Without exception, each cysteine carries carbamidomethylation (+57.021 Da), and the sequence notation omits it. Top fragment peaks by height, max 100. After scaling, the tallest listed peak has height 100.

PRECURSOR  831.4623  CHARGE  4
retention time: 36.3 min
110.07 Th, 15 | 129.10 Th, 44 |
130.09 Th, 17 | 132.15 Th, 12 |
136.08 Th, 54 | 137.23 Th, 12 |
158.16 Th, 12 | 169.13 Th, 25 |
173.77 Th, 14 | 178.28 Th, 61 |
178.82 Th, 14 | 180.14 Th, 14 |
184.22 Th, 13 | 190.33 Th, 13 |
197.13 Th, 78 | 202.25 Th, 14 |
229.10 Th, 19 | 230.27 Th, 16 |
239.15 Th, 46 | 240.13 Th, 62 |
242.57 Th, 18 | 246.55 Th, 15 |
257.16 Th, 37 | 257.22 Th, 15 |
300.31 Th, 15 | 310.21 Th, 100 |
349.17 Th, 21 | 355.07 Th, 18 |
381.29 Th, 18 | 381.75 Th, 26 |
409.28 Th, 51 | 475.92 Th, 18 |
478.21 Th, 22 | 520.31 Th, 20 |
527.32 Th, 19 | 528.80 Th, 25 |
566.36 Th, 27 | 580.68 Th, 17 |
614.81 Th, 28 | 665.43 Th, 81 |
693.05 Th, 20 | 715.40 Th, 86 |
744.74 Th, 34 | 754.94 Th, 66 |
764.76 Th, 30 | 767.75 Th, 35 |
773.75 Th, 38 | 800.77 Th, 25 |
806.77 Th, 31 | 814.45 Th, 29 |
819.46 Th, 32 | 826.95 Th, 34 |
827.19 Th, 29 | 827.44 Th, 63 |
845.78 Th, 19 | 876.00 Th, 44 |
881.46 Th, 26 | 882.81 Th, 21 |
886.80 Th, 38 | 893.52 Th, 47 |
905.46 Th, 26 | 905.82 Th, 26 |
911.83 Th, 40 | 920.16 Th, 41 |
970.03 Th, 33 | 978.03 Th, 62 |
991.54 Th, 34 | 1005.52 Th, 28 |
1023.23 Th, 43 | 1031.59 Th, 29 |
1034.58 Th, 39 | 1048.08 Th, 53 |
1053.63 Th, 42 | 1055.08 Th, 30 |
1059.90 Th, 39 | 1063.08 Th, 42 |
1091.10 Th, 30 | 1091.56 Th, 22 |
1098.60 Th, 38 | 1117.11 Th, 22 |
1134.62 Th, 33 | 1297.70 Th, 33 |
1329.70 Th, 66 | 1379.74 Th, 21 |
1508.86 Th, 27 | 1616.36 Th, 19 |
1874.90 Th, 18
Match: KQPVIVPMYAAGLGM[Oxidation]LEPTKEPLKPLSAAEK
Confidence: 0.99
Theoretical neutral mass: 3321.8080 Da
Source protein: Aftiphilin (AFTPH, Q6ULP2)
Location: 745-775
Taxon: Homo sapiens
Residues whose order the peaks leave open: K1-Q2, P3-I5, G14-M15, P18-E21, P22-L23, P25-K31
Annotated peaks: 129.10 -> y1-H2O+ | 130.09 -> y1-NH3+ | 136.08 -> Y immonium | 169.13 -> int. PV-CO | 197.13 -> int. PV | 229.10 -> int. PM | 239.15 -> b2-H2O+ | 240.13 -> b2-NH3+ | 257.16 -> b2+ | 310.21 -> int. PVI | 381.75 -> b7++ | 409.28 -> int. PVIV | 527.32 -> y10++ | 528.80 -> b9++ | 566.36 -> b5+ | 665.43 -> b6+ | 715.40 -> y7+ | 754.94 -> y14++ | 819.46 -> y15++ | 826.95 -> p-H2O++++ | 827.19 -> p-NH3++++ | 827.44 -> b23+++ | 876.00 -> y16++ | 886.80 -> y25+++ | 893.52 -> b8+ | 978.03 -> y18++ | 1034.58 -> y19++ | 1053.63 -> y10+ | 1063.08 -> y20++ | 1098.60 -> y21++ | 1297.70 -> y25-CH4SO++ | 1329.70 -> y25++ | 1508.86 -> y14+

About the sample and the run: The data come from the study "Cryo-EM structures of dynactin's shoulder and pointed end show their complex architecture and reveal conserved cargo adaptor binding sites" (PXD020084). The biological source of the sample is Homo sapiens. Structural study of the dynactin complex combining cryo-EM with crosslinking mass spectrometry to build models of the shoulder and pointed end. Purified dynactin was crosslinked with BS3, digested, and crosslinked peptides were enriched by strong cation exchange and size exclusion chromatography fractionation before LC-MS/MS; crosslinks support subunit assignment. Experimental condition: run type: fraction series; material: purified dynactin complex from brain; treatment: BS3 crosslinking; dose: 1.5 mM BS3; time: 2 hours crosslinking at 4 °C; extract: peptide size exclusion crosslink enrichment; fraction: SEC fraction 8. The proteins underwent trypsin digestion. Mass spectrometer: Orbitrap Fusion Lumos.